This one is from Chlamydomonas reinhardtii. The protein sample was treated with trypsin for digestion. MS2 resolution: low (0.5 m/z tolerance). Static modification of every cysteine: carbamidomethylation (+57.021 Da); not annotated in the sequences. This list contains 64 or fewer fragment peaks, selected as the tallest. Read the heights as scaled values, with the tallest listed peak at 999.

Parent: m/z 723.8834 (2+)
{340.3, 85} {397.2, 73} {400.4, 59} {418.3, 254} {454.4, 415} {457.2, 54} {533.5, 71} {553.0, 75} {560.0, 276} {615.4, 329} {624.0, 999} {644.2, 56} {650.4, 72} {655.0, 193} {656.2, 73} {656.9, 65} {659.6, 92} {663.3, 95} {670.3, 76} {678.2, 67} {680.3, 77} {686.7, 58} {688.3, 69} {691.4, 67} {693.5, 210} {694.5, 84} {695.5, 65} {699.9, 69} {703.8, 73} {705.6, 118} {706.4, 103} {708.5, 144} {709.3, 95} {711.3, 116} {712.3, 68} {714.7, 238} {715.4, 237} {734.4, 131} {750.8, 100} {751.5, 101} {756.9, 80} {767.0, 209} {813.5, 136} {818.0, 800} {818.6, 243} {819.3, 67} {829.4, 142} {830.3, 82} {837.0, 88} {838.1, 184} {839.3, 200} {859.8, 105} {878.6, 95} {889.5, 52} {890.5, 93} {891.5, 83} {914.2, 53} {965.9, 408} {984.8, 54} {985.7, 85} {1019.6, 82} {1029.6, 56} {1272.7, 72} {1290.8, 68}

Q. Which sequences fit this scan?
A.
1) SLPLEGVAFDSRR - 99%

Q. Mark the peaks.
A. [(624.0, "y11(2+)"), (454.4, "y8(2+)"), (418.3, "y3"), (734.4, "y6-NH3"), (751.5, "y6"), (663.3, "y5-NH3"), (890.5, "y8-NH3"), (1019.6, "y9-NH3"), (680.3, "y5"), (1272.7, "b12"), (533.5, "y4"), (400.4, "y3-H2O"), (1029.6, "b10"), (889.5, "y8-H2O")]

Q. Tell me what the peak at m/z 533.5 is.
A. The ion at m/z 533.5 is y4, corresponding to the last 4 residues (DSRR), charge 1+.

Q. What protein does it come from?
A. NADPH:adrenodoxin oxidoreductase, mitochondrial (CHLRE_13g562550v5, A0A2K3CZ17), residues 388 to 400.

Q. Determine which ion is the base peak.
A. For m/z 624.0, the assignment is y11(2+): the last 11 residues (PLEGVAFDSRR), charge 2+.